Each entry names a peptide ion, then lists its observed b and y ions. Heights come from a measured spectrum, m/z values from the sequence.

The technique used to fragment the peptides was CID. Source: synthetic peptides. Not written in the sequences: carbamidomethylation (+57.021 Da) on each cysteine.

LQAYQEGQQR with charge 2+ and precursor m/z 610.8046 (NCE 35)
175.119	1	y1
242.150	31	b2
303.178	6	y2
313.187	15	b3
373.183	1	y6²⁺
431.236	8	y3
454.715	1	y7²⁺
476.250	13	b4
488.258	40	y4
490.233	3	y8²⁺
554.263	10	y9²⁺
604.309	5	b5
617.300	15	y5
733.352	13	b6
745.359	35	y6
790.373	2	b7
908.422	36	y7
918.432	4	b8
979.459	100	y8
1046.490	5	b9
1107.518	1	y9

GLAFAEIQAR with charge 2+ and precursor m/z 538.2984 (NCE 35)
171.113	9	b2
175.119	5	y1
242.150	28	b3
246.156	20	y2
308.674	1	y5²⁺
344.193	9	y6²⁺
374.215	36	y3
389.218	26	b4
417.727	17	y7²⁺
453.246	50	y8²⁺
460.255	35	b5
487.299	43	y4
589.298	25	b6
616.341	69	y5
687.378	100	y6
702.382	31	b7
830.441	22	b8
834.447	54	y7
901.478	12	b9
905.484	24	y8

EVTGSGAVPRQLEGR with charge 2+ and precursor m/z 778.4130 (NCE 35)
229.118	1	b2
232.140	22	y2
330.166	1	b3
361.183	3	y3
387.187	1	b4
428.243	11	y7²⁺
474.219	6	b5
474.267	6	y4
477.754	4	b10²⁺
477.778	4	y8²⁺
513.296	10	y9²⁺
531.241	1	b6
541.783	7	b11²⁺
541.807	7	y10²⁺
585.323	15	y11²⁺
598.325	1	b12²⁺
602.278	21	b7
602.326	21	y5
613.834	12	y12²⁺
662.846	1	b13²⁺
664.357	16	y13²⁺
691.357	1	b14²⁺
701.346	8	b8
713.892	100	y14²⁺
758.427	2	y6
798.399	1	b9
855.480	18	y7
954.500	10	b10
954.548	10	y8
1025.585	1	y9
1082.559	6	b11
1082.607	6	y10
1169.639	1	y11
1195.643	10	b12
1226.660	1	y12
1324.686	82	b13
1327.708	1	y13
1381.707	12	b14
1426.776	1	y14

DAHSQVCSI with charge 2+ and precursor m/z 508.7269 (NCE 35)
187.071	1	b2
219.134	48	y2
270.114	5	b5²⁺
319.648	1	b6²⁺
324.130	4	b3
379.165	62	y3
399.664	8	b7²⁺
411.162	3	b4
415.695	20	y7²⁺
443.180	100	b8²⁺
451.213	7	y8²⁺
478.233	20	y4
539.221	14	b5
606.292	1	y5
638.289	79	b6
693.324	2	y6
798.320	89	b7
830.383	2	y7
885.352	35	b8
901.420	1	y8